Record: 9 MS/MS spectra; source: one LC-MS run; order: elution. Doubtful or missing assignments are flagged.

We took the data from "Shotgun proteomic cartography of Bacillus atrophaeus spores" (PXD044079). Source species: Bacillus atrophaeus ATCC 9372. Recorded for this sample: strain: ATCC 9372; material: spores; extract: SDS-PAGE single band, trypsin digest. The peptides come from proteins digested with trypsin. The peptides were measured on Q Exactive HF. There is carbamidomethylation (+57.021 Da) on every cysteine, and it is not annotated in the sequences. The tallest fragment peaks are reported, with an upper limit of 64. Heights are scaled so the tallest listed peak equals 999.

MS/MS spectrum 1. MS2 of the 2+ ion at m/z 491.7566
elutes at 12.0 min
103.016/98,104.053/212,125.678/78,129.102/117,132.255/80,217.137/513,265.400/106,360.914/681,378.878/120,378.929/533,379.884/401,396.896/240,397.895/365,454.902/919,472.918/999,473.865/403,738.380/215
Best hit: not identified

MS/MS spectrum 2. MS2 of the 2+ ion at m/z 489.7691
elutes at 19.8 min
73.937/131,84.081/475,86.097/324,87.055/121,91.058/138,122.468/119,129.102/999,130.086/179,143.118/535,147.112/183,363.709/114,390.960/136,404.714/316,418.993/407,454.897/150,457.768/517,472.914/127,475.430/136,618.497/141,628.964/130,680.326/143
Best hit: no confident match

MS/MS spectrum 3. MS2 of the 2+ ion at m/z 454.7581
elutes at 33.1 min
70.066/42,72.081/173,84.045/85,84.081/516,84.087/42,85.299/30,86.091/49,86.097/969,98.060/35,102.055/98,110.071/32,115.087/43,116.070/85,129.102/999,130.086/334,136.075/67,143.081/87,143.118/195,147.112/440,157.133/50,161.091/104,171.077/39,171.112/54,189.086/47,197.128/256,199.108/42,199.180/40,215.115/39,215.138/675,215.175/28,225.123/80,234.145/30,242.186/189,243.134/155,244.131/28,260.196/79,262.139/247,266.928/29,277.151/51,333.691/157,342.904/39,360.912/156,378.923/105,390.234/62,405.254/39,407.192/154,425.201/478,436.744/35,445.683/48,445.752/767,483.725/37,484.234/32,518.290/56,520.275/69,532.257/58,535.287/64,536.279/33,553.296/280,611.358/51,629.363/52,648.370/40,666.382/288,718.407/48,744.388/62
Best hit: ELLKYDK (95%)
Mass error: +0.2 ppm
Backbone bonds with an ion: 6 of 6
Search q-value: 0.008
Assigned peaks:
| m/z | ion |
|---|---|
| 129.102 | y1-18 |
| 86.097 | L/I immonium |
| 445.752 | prec-18(2+) |
| 215.138 | a2 |
| 84.081 | K-17 immonium |
| 425.201 | y3 |
| 147.112 | y1 |
| 130.086 | y1-17 |
| 666.382 | y5 |
| 553.296 | y4 |
| 262.139 | y2 |
| 242.186 | int(LK) |
| 333.691 | y5(2+) |
| 243.134 | b2 |
| 407.192 | y3-18 |
| 102.055 | a1 |
| 84.045 | E-18 immonium |
| 225.123 | b2-18 |
| 520.275 | int(LKYD) |
| 136.075 | Y immonium |
| 535.287 | y4-18 |
| 390.234 | y6(2+) |
| 744.388 | b6-18 |
| 629.363 | b5-18 |
| 277.151 | y4(2+) |
| 648.370 | y5-18 |
| 234.145 | b4-17(2+) |
| 244.131 | y2-18 |

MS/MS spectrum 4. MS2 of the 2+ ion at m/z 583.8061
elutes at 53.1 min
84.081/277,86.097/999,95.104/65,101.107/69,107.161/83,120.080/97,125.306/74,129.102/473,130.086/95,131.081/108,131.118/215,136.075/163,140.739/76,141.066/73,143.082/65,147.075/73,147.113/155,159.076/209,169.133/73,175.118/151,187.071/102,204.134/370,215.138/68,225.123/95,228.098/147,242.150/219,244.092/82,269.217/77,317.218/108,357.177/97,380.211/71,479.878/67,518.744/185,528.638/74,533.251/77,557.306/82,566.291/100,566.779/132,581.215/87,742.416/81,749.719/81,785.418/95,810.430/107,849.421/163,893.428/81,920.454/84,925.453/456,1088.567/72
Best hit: QDIKDEYKK (25%); alternatively something unlisted (75%)
Assigned peaks:
| m/z | ion |
|---|---|
| 86.097 | L/I immonium |
| 129.102 | y1-18 |
| 84.081 | K-17 immonium |
| 136.075 | Y immonium |
| 147.113 | y1 |
| 810.430 | y6 |
| 357.177 | b3 |
| 130.086 | y1-17 |
| 244.092 | b2 |
| 101.107 | K immonium |

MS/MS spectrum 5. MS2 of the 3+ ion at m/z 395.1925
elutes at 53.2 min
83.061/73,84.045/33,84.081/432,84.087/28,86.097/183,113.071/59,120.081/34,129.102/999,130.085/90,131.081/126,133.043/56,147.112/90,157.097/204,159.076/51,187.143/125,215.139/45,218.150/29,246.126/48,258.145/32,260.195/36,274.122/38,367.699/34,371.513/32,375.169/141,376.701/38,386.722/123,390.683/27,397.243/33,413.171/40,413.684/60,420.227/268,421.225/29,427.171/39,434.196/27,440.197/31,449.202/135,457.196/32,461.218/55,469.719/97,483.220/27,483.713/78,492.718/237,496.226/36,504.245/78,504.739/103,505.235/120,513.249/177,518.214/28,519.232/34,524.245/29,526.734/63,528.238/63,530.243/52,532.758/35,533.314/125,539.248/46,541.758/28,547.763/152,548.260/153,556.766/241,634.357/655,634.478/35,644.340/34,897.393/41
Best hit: unknown
Part of the spectrum fits: GVTICIK (2+, m/z 395.73): y1 147.112, b2 157.097, b3 258.145, y2 260.195, y3 420.227, y4 533.314, y5 634.357, b6 644.340

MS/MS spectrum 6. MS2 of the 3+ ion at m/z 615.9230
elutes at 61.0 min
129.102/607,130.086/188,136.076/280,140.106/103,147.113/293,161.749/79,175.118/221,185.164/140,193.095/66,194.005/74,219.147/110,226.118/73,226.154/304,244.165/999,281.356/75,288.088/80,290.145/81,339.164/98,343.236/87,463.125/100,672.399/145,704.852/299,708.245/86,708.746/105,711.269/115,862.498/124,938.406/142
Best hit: unknown

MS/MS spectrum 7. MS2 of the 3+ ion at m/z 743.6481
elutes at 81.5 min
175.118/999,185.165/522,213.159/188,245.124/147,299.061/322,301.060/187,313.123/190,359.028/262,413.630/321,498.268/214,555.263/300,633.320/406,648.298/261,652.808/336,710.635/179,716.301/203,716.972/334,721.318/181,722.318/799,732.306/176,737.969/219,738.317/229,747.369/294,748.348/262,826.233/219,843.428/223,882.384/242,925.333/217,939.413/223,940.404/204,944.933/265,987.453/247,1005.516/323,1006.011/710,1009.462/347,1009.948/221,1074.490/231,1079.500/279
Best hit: no confident match

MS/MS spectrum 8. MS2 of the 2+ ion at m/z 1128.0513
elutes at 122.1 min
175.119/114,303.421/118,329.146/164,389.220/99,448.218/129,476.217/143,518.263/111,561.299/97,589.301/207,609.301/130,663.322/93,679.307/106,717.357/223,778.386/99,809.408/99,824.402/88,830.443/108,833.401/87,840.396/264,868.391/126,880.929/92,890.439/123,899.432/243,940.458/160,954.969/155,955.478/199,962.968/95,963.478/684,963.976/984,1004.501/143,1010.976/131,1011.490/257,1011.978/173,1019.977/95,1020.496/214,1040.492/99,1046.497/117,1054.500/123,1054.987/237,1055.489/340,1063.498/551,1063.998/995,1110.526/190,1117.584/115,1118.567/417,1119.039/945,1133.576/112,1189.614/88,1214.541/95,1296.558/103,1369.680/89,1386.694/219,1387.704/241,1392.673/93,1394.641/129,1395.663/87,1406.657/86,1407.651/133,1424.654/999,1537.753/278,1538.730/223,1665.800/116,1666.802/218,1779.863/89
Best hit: not identified

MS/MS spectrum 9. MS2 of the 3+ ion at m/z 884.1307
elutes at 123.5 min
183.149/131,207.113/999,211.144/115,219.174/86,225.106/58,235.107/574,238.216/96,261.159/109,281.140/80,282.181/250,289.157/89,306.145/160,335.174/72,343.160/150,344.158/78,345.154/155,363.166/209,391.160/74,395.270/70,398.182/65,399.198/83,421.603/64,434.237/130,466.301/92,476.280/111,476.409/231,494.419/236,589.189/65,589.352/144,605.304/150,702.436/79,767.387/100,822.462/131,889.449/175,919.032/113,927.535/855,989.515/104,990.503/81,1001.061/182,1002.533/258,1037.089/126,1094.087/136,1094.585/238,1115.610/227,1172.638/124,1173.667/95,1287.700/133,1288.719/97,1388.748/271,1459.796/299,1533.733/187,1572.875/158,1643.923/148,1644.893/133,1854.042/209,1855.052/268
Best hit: not identified
Part of the spectrum fits: SFAGVDAFPIALATNDVEKIIETVK (3+, m/z 883.47): b2 235.107, b3 306.145, b4 363.166, y5 589.352, y6 702.436, y10 1173.667, y13 1459.796, y14 1572.875, y15 1643.923